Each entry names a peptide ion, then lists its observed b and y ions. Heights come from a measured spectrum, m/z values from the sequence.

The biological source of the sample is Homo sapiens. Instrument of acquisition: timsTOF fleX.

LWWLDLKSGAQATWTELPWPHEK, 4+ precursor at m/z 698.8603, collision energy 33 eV
(300.171 43) (b2)
(397.203 40) (y6²⁺)
(413.214 48) (y3)
(453.745 44) (y7²⁺)
(486.250 44) (b3)
(510.267 62) (y4)
(599.334 17) (b4)
(685.367 47) (b12²⁺)
(696.346 44) (y5)
(712.354 53) (y11²⁺)
(714.361 31) (b5)
(793.399 100) (y6)
(811.902 46) (y13²⁺)
(827.445 15) (b6)
(828.930 34) (b14²⁺)
(879.454 26) (b15²⁺)
(906.483 36) (y7)
(919.447 33) (y16²⁺)
(943.975 40) (b16²⁺)
(983.495 28) (y17²⁺)
(1035.526 33) (y8)
(1097.550 32) (y19²⁺)
(1136.573 25) (y9)
(1170.631 25) (b10)
(1247.132 26) (y21²⁺)
(1423.700 13) (y11)

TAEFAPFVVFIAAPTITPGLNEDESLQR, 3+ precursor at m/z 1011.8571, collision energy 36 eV
(503.294 38) (y4)
(520.240 74) (b5)
(629.307 100) (y11²⁺)
(632.336 55) (y5)
(679.831 47) (y12²⁺)
(736.373 29) (y13²⁺)
(747.363 28) (y6)
(764.361 25) (b7)
(835.423 51) (y15²⁺)
(863.430 69) (b8)
(870.942 33) (y16²⁺)
(876.406 33) (y7)
(906.460 49) (y17²⁺)
(962.498 55) (b9)
(963.002 42) (y18²⁺)
(990.449 56) (y8)
(1036.537 48) (y19²⁺)
(1086.071 55) (y20²⁺)
(1103.533 6) (y9)
(1109.567 24) (b10)
(1160.554 42) (y10)
(1222.651 15) (b11)
(1257.607 38) (y11)
(1257.666 55) (y23²⁺)
(1293.184 15) (y24²⁺)
(1293.688 42) (b12)
(1358.655 21) (y12)
(1364.725 14) (b13)
(1366.718 24) (y25²⁺)
(1669.839 24) (y15)

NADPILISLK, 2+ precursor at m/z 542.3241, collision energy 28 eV
(301.114 54) (b3)
(347.229 29) (y3)
(460.313 20) (y4)
(511.251 23) (b5)
(573.397 51) (y5)
(624.335 27) (b6)
(686.481 30) (y6)
(737.419 20) (b7)
(783.534 100) (y7)
(824.451 37) (b8)

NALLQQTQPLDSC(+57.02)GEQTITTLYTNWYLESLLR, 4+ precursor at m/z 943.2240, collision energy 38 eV
(288.203 57) (y2)
(299.171 58) (b3)
(412.255 42) (b4)
(488.319 25) (y4)
(540.298 100) (y8²⁺)
(540.314 46) (b5)
(617.362 57) (y5)
(668.373 45) (b6)
(730.446 40) (y6)
(769.420 16) (b7)
(836.441 45) (y13²⁺)
(893.509 33) (y7)
(897.479 22) (b8)
(1058.060 35) (y17²⁺)
(1079.588 19) (y8)
(1107.616 33) (b10)
(1151.092 30) (y19²⁺)
(1193.631 15) (y9)
(1222.643 16) (b11)
(1231.107 48) (y20²⁺)
(1294.679 32) (y10)
(1457.742 52) (y11)

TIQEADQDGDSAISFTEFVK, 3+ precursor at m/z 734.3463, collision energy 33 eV
(343.198 44) (b3)
(393.250 83) (y3)
(429.224 63) (y7²⁺)
(472.240 58) (b4)
(485.766 54) (y8²⁺)
(522.292 50) (y4)
(543.277 29) (b5)
(564.800 48) (y10²⁺)
(623.340 40) (y5)
(658.304 34) (b6)
(770.408 38) (y6)
(786.363 48) (b7)
(857.440 89) (y7)
(865.399 23) (y16²⁺)
(901.390 6) (b8)
(958.411 6) (b9)
(970.524 100) (y8)
(1041.562 36) (y9)
(1073.438 60) (b10)
(1128.594 51) (y10)
(1160.470 33) (b11)
(1231.507 13) (b12)
(1300.642 37) (y12)

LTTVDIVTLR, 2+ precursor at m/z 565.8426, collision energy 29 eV
(389.251 63) (y3)
(488.319 91) (y4)
(601.403 91) (y5)
(716.430 100) (y6)
(742.435 36) (b7)
(815.499 47) (y7)
(843.482 26) (b8)
(916.546 64) (y8)
(1017.594 47) (y9)

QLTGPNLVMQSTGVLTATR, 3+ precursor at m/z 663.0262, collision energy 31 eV
(242.150 63) (b2)
(276.167 38) (y2)
(343.198 17) (b3)
(347.204 31) (y3)
(400.219 49) (b4)
(409.740 62) (y8²⁺)
(448.251 31) (y4)
(453.256 30) (y9²⁺)
(561.336 60) (y5)
(582.806 41) (y11²⁺)
(611.315 33) (b6)
(660.404 31) (y6)
(717.425 88) (y7)
(724.399 75) (b7)
(794.430 72) (y15²⁺)
(818.473 73) (y8)
(823.467 100) (b8)
(905.505 71) (y9)
(954.508 53) (b9)
(1033.564 41) (y10)
(1082.566 32) (b10)
(1164.604 10) (y11)
(1169.598 16) (b11)
(1263.673 32) (y12)
(1327.667 34) (b13)

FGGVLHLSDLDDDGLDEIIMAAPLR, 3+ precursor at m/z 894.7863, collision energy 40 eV
(262.119 4) (b3)
(288.203 3) (y2)
(306.169 5) (b6²⁺)
(329.689 4) (y6²⁺)
(361.187 3) (b4)
(385.256 15) (y3)
(386.231 7) (y7²⁺)
(442.773 3) (y8²⁺)
(456.293 31) (y4)
(463.740 4) (b9²⁺)
(474.271 5) (b5)
(507.294 6) (y9²⁺)
(520.282 7) (b10²⁺)
(527.330 73) (y5)
(564.808 4) (y10²⁺)
(577.796 4) (b11²⁺)
(611.330 5) (b6)
(621.350 4) (y11²⁺)
(635.309 11) (b12²⁺)
(649.860 4) (y12²⁺)
(658.370 100) (y6)
(692.823 5) (b13²⁺)
(721.333 15) (b14²⁺)
(724.414 17) (b7)
(764.887 3) (y14²⁺)
(771.455 97) (y7)
(777.875 13) (b15²⁺)
(811.446 3) (b8)
(822.401 4) (y15²⁺)
(835.389 35) (b16²⁺)
(878.943 5) (y16²⁺)
(884.539 16) (y8)
(899.910 63) (b17²⁺)
(926.473 9) (b9)
(956.452 22) (b18²⁺)
(1012.994 14) (b19²⁺)
(1013.581 11) (y9)
(1039.557 5) (b10)
(1078.514 9) (b20²⁺)
(1105.044 6) (y20²⁺)
(1114.033 8) (b21²⁺)
(1128.608 18) (y10)
(1149.552 2) (b22²⁺)
(1154.584 4) (b11)
(1161.586 3) (y21²⁺)
(1241.692 2) (y11)
(1254.620 4) (b24²⁺)
(1269.611 4) (b12)
(1298.714 5) (y12)
(1384.638 4) (b13)
(1413.741 1) (y13)
(1441.659 2) (b14)
(1528.768 1) (y14)
(1554.743 2) (b15)